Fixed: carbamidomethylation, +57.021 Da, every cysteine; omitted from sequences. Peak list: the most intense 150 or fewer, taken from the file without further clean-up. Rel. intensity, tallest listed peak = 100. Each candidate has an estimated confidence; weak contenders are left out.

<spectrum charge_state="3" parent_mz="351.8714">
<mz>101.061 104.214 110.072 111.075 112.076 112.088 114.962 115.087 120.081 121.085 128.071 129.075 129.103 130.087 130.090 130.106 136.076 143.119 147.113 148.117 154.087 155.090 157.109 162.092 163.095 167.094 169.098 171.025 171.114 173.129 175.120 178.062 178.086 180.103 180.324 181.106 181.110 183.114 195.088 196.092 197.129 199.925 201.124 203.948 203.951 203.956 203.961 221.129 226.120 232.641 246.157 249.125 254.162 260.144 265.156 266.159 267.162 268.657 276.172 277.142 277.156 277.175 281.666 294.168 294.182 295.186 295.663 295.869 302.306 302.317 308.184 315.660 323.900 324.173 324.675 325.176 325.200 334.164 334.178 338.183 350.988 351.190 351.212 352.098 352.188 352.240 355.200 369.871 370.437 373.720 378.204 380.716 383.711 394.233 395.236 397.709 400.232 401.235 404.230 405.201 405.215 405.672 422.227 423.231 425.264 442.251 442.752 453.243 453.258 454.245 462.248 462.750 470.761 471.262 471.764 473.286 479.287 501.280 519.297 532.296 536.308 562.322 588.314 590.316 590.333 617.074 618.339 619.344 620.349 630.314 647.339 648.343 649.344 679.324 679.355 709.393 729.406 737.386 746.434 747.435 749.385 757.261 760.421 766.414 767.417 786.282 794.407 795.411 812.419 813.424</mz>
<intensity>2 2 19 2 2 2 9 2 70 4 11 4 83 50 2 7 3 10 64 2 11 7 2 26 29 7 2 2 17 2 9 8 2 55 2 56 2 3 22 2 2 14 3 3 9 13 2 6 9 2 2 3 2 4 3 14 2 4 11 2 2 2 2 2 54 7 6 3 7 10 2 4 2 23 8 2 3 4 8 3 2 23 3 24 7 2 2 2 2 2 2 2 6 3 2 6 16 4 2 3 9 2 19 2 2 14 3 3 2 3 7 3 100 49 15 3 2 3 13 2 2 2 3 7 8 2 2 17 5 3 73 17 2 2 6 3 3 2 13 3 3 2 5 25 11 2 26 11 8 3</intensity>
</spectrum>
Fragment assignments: 110.072 (immonium H), 111.075 (immonium H 13C), 112.088 (immonium R-NH3), 120.081 (immonium F), 121.085 (immonium F 13C), 129.103 (y1-H2O), 130.087 (y1-NH3), 130.106 (y1-H2O 13C), 143.119 (a2), 147.113 (y1), 148.117 (y1 13C), 171.114 (b2), 232.641 (b4 2+), 276.172 (y2-H2O), 277.156 (y2-NH3), 277.175 (y2-H2O 13C), 294.182 (y2), 295.186 (y2 13C), 325.200 (int(RAP)), 351.190 (int(GHR)), 373.720 (y6 2+), 380.716 (b7 2+), 404.230 (y3-H2O), 405.215 (y3-NH3), 422.227 (int(GHRA)), 423.231 (int(GHRA) 13C), 442.251 (y7 2+), 442.752 (y7 2+ 13C), 453.258 (int(RAPQ)), 462.248 (y8-NH3 2+), 462.750 (y8-NH3 2+ 13C), 470.761 (y8 2+), 471.262 (y8 2+ 13C), 471.764 (y8 2+ 13C2), 519.297 (y4), 590.333 (y5), 729.406 (y6-NH3), 746.434 (y6), 747.435 (y6 13C), 760.421 (b7)
Interpretation: IGHRAPQFK
Estimated confidence: near certain, 99%
Competing matches: -
PTMs: none; Chemical formula: C48H76N16O11; Intensity explained: 46%; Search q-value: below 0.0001; Precursor neutral mass: 1052.592 Da; Order taken from the database: P6-Q7

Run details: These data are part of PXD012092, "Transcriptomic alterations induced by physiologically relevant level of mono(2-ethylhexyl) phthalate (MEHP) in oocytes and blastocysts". The sample derives from Bos taurus. The study tests whether a physiologically relevant residual level of MEHP (20 nM) during in vitro maturation of bovine oocytes alters the oocytes and the blastocysts derived from them. The oocytes were matured with or without MEHP for 22 h, and a feasibility proteomic comparison was made on pools of 200 mature oocytes per group (control and MEHP). Recorded for this sample: material: in vitro matured oocytes (pool of 200). Protein digestion was performed with trypsin. Which instrument? Q Exactive.